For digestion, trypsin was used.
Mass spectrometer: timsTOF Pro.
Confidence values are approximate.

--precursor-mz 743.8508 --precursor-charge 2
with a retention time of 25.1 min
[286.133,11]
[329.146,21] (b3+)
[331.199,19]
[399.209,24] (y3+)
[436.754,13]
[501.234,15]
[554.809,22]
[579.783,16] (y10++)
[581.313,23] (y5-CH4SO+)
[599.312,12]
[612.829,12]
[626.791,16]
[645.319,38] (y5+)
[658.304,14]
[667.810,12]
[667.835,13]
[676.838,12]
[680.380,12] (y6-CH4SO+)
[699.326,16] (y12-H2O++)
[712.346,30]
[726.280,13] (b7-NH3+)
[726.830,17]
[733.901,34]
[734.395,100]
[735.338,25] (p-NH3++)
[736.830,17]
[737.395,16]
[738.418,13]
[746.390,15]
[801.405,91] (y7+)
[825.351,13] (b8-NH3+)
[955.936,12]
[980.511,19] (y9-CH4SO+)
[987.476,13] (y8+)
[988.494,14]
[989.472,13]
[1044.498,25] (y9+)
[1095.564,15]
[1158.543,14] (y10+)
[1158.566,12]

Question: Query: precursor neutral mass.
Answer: 1485.687 Da, the result of (m/z minus 1.00728) times 2.

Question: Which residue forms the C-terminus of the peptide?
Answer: It is arginine (R).

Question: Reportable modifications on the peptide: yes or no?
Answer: Yes, as follows: oxidation on M9.

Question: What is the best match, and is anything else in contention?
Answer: {"AQENGWGVM(ox)VSHR": 0.99}